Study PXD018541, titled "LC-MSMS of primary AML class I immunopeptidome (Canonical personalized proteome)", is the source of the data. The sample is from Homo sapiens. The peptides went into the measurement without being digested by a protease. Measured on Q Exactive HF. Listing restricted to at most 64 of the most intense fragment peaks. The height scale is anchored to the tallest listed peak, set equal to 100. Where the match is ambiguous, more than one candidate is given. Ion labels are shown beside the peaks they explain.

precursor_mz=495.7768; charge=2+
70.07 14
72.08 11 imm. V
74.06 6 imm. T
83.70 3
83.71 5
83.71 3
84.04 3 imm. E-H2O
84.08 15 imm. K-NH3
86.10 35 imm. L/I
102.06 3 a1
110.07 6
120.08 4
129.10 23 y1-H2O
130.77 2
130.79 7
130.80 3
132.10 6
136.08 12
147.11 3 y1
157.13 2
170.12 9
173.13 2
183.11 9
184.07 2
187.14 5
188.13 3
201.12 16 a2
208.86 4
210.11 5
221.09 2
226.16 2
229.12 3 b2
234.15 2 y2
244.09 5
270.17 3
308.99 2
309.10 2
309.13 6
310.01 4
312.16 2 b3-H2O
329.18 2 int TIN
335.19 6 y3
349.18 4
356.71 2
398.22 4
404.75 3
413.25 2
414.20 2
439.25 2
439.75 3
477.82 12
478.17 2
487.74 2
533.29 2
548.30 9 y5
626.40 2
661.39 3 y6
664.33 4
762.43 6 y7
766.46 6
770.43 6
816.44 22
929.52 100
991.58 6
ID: EVTINVTSK
Chance of being right: 0.99
Elemental formula: C42H75N11O16
Monoisotopic mass: 989.5393 Da
Precursor error: -0.3 ppm
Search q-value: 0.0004
Source protein: ATP-dependent RNA helicase DHX29 (DHX29, Q7Z478)
Taxon: Homo sapiens
Residues the ladder does not order: E1-V2, N5-V6